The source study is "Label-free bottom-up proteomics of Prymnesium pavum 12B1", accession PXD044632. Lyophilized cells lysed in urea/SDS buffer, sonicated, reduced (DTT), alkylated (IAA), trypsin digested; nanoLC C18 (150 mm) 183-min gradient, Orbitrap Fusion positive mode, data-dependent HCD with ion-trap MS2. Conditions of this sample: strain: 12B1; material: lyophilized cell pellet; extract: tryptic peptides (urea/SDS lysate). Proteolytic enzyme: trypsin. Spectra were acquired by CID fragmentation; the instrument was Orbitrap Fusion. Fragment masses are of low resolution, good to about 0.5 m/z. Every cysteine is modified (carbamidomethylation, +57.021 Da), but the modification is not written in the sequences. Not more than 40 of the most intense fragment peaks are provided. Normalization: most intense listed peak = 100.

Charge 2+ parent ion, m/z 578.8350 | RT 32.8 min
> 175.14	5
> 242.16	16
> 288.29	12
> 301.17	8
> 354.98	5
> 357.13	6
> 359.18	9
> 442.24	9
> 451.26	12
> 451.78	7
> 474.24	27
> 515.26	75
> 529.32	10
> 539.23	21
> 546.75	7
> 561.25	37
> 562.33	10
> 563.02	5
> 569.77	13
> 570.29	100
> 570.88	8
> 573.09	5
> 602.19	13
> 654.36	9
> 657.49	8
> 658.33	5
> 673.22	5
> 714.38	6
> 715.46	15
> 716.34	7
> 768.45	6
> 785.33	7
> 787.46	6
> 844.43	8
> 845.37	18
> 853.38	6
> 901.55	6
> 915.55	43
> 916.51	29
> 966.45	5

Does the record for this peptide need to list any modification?
No modification to report.

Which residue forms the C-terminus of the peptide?
Arginine [R].

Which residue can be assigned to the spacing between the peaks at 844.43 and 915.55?
Observed 71.12, residue mass 71.04, matched to alanine (A).

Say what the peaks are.
mz,ion
175.14,y1
242.16,b2
442.24,b4
515.26,y5
529.32,b5
569.77,precursor-H2O^2
715.46,y7
716.34,y7 iso1
844.43,y8
915.55,y9
916.51,y9 iso1

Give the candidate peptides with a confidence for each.
QLAESLVAAVR, probability 0.99